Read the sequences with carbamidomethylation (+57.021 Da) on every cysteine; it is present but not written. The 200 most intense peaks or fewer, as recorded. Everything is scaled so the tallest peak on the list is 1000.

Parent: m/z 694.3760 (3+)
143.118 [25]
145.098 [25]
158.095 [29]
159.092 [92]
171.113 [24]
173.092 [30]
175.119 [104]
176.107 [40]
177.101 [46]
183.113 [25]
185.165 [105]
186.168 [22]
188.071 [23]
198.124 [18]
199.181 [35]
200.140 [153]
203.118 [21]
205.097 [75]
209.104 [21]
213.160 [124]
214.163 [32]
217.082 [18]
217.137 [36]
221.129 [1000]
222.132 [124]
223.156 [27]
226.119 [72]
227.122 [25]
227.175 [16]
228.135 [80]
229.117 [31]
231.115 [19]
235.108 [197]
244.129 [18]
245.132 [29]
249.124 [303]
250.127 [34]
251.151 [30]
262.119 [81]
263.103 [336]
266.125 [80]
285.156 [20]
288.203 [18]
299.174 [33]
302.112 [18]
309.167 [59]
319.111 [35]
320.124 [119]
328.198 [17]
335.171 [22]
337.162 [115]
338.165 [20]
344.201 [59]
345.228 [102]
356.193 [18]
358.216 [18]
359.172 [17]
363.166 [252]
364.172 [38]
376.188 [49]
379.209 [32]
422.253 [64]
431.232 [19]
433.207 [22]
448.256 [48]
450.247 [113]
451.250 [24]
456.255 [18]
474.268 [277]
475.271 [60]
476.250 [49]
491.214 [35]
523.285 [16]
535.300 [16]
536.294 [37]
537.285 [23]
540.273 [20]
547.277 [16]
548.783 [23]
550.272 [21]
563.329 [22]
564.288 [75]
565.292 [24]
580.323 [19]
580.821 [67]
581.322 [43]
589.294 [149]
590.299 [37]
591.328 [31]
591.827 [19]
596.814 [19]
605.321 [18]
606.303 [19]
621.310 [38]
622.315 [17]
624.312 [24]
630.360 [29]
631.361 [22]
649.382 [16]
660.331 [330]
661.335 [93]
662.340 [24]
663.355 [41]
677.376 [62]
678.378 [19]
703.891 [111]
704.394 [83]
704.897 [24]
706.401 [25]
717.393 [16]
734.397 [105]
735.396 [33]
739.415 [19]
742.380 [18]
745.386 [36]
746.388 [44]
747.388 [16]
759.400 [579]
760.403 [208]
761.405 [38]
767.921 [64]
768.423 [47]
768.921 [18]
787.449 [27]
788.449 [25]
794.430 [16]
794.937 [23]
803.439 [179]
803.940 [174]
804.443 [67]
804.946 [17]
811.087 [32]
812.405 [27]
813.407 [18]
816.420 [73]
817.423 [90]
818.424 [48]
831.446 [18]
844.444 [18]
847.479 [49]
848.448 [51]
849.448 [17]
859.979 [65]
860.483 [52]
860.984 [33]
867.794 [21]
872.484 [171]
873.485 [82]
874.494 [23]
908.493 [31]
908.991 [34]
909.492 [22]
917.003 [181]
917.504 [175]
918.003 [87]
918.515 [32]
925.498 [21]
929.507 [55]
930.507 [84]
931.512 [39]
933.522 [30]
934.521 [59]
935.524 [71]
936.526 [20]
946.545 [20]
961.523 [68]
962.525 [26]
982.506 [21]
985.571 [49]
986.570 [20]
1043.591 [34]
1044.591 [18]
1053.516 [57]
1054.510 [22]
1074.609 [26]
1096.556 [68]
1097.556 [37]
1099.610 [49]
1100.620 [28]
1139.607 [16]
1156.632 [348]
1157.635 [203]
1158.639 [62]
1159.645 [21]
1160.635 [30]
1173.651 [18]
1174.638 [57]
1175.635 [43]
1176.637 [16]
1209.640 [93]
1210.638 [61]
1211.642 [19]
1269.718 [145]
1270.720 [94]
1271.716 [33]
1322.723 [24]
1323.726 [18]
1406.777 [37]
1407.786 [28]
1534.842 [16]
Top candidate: TFNIAGAHIGNLIVADEGLR [confident]
Modified residues: none; Molecular formula: C92H149N27O28; Matched intensity: 65%; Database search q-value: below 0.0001; Source protein: cysteine-S-conjugate beta-lyase (Pden_0648, A1AZR6); Residues: 240-259; Protein's organism: Paracoccus denitrificans; Precursor neutral mass: 2080.106 Da; Order taken from the database: T1-F2
Fragment annotation:
* 143.118 = int. IG-CO
* 158.095 = y1-NH3
* 171.113 = int. IG
* 175.119 = y1
* 199.181 = int. LI-CO
* 200.140 = int. NI-CO
* 209.104 = int. AH
* 221.129 = a2
* 222.132 = a2 13C
* 223.156 = int. HI-CO
* 227.175 = int. LI
* 228.135 = int. NI
* 231.115 = b2-H2O
* 249.124 = b2
* 250.127 = b2 13C
* 251.151 = int. HI
* 262.119 = int. FN
* 266.125 = int. GAH
* 285.156 = int. IGN
* 288.203 = y2
* 299.174 = int. NIA
* 328.198 = y3-NH3
* 335.171 = a3
* 337.162 = int. AGAH
* 338.165 = int. AGAH 13C
* 345.228 = y3
* 356.193 = int. NIAG
* 363.166 = b3
* 364.172 = b3 13C
* 379.209 = int. GAHI
* 448.256 = a4
* 456.255 = y4-H2O
* 474.268 = y4
* 475.271 = y4 13C
* 476.250 = b4
* 540.273 = b11-NH3²⁺
* 548.783 = b11²⁺
* 589.294 = y5
* 590.299 = y5 13C
* 596.814 = b12-NH3²⁺
* 605.321 = b12²⁺
* 660.331 = y6
* 661.335 = y6 13C
* 662.340 = y6 13C2
* 703.891 = y13²⁺
* 704.394 = y13²⁺ 13C
* 704.897 = y13²⁺ 13C2
* 739.415 = y14²⁺
* 742.380 = y7-NH3
* 759.400 = y7
* 760.403 = y7 13C
* 761.405 = y7 13C2
* 767.921 = y15²⁺
* 768.423 = y15²⁺ 13C
* 768.921 = y15²⁺ 13C2
* 794.430 = y16-H2O²⁺
* 794.937 = y16-H2O²⁺ 13C
* 803.439 = y16²⁺
* 803.940 = y16²⁺ 13C
* 804.443 = y16²⁺ 13C2
* 804.946 = y16²⁺ 13C3
* 812.405 = b8
* 813.407 = b8 13C
* 859.979 = y17²⁺
* 860.483 = y17²⁺ 13C
* 860.984 = y17²⁺ 13C2
* 872.484 = y8
* 873.485 = y8 13C
* 874.494 = y8 13C2
* 908.493 = y18-NH3²⁺
* 908.991 = y18-NH3²⁺ 13C
* 909.492 = y18-NH3²⁺ 13C2
* 917.003 = y18²⁺
* 917.504 = y18²⁺ 13C
* 918.003 = y18²⁺ 13C2
* 925.498 = b9
* 982.506 = b10
* 985.571 = y9
* 986.570 = y9 13C
* 1096.556 = b11
* 1097.556 = b11 13C
* 1099.610 = y10
* 1100.620 = y10 13C
* 1139.607 = y11-NH3
* 1156.632 = y11
* 1157.635 = y11 13C
* 1158.639 = y11 13C2
* 1159.645 = y11 13C3
* 1209.640 = b12
* 1210.638 = b12 13C
* 1211.642 = b12 13C2
* 1269.718 = y12
* 1270.720 = y12 13C
* 1271.716 = y12 13C2
* 1322.723 = b13
* 1323.726 = b13 13C
* 1406.777 = y13
* 1407.786 = y13 13C
* 1534.842 = y15
Likely interfering peptide: IVMLLADEVNIR (2+, m/z 693.40): b2 213.160, b3 344.201, y5 630.360, y6 745.386, y7 816.420, y8 929.507

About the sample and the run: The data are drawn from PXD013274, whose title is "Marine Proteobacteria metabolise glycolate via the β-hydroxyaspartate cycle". Taxon: Paracoccus denitrificans PD1222. The protease used was trypsin. Mass spectrometer: Q Exactive.